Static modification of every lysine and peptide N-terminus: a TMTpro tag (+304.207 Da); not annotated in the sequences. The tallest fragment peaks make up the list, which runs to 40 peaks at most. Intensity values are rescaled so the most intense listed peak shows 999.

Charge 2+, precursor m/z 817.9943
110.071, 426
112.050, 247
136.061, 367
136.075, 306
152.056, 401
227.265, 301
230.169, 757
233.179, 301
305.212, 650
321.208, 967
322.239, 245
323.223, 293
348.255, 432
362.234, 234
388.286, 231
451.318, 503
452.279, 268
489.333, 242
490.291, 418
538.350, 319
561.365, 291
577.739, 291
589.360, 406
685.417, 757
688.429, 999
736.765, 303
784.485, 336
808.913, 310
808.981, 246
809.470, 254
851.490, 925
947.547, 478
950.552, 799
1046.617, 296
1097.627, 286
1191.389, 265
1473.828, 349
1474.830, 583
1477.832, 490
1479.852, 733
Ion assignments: immonium Y = 136.075, intact tag = 305.212, b1 = 362.234, y1 = 451.318, b2 = 490.291, y2 = 538.350, a3 = 561.365, b3 = 589.360, y3 = 685.417, b4 = 688.429, y4 = 784.485, precursor-H2O++ = 808.981, precursor-NH3++ = 809.470, b5 = 851.490, y5 = 947.547, b6 = 950.552, y6 = 1046.617, b7 = 1097.627
Interpretation: GQVVYVFSK
Match confidence: 0.99
Also possible: -
Monoisotopic mass: 1633.9689 Da
Intensity explained: 49%
Bond coverage: 8 of 8
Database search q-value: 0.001
Neutral mass: 1633.974 Da
Stretches of unproven order: none

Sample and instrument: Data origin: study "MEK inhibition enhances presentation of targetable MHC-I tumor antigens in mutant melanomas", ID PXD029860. Sample organism: Homo sapiens. Sample conditions: strain: SK-MEL-28; material: melanoma cells. The sample was digested using trypsin. Fragmentation was carried out by HCD, with Orbitrap Exploris 480 as the instrument.